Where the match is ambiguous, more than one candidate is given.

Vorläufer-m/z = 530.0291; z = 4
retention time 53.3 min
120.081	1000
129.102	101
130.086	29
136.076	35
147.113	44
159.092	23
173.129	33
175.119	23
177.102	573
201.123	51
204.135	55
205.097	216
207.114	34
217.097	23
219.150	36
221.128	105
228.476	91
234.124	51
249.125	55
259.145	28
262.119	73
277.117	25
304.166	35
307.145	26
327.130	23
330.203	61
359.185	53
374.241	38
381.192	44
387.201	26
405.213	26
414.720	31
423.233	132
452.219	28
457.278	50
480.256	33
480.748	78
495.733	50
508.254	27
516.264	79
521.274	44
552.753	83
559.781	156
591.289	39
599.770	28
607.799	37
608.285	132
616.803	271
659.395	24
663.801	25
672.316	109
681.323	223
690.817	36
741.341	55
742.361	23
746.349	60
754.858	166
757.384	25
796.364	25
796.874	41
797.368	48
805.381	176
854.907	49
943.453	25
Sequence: NFIHRDVKPDNFLM(ox)GLGK
Confidence in the match: 0.90
Modified residues: oxidation on M14; Formula: C95H149N27O26S; Bond coverage: 5 of 17; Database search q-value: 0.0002; Observed mass: 2116.087 Da; Order not shown by the fragments: N1-F2, I3-L13, G15-L16
Ion assignments: y1 (147.113), y2 (204.135), y4 (374.241), y5 (521.274), b2 (262.119), y1-H2O (129.102), y1-NH3 (130.086), y5-CH4SO (457.278), a2 (234.124), internal PDN (327.130), immonium F (120.081)

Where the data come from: The sample is from Homo sapiens. Pull-down of endogenously NeonGreen-tagged DNA polymerase theta (Polθ) from nuclear extracts of HEK-293T knock-in cells to identify its binding partners, compared with the same beads incubated in extracts of untagged parental HEK cells. The study addresses how Polθ repairs DNA double-strand breaks in mitosis and interacts with homologous recombination proteins; three independent experiments were analysed. Nuclear extracts (5 mg) immunoprecipitated with mNeonGreen-Trap magnetic agarose beads, on-bead trypsin/LysC digestion, C18 StageTip desalting; label-free nanoLC-MS/MS on Orbitrap Exploris 480. Conditions of this sample: strain: HEK-293T; material: nuclear extract; extract: mNeonGreen-Trap immunoprecipitation. Protein cleavage by trypsin. Acquisition details: instrument Orbitrap Exploris 480, fragmentation HCD.